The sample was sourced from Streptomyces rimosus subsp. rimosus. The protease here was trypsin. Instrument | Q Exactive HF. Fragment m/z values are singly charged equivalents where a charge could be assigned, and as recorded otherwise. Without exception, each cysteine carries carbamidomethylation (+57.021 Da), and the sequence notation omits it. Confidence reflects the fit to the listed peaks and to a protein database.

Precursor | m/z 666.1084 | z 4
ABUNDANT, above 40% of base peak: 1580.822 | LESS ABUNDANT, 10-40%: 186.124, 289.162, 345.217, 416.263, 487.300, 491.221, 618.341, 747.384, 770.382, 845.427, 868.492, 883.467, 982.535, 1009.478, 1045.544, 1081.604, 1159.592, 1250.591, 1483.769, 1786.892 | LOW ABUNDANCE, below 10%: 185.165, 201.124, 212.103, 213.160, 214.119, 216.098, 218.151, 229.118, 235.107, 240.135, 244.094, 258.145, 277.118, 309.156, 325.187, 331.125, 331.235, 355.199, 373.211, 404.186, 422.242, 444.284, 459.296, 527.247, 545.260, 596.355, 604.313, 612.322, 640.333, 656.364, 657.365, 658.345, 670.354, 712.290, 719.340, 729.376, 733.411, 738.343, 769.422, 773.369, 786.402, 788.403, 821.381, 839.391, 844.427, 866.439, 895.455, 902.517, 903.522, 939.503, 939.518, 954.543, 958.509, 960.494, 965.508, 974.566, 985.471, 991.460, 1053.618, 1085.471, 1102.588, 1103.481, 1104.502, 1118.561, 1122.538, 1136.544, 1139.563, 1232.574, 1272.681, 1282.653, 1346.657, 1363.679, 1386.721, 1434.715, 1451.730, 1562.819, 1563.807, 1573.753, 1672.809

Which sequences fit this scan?
NVGDRVELVVPPNLGYGGTQHQLAK
Match probability: 99%

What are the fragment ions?
1580.822: y15
982.535: b9
883.467: b8
1483.769: y14
1081.604: b10
1159.592: y11
186.124: a2
770.382: b7
954.543: a9
939.503: y9
201.124: y2-NH3
1563.807: y15-NH3
965.508: b9-NH3
1272.681: y12
309.156: internal PPN
214.119: b2
1386.721: y13
866.439: b8-NH3
596.355: y5
218.151: y2
459.296: y4
422.242: internal PPNL
325.187: internal PNL
1562.819: y15-H2O
216.098: internal GGT
331.235: y3

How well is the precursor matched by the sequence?
Error in ppm: +0.4 (calculated m/z 666.1081).

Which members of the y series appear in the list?
y2, y3, y4, y5, y9, y11, y12, y13, y14 and y15.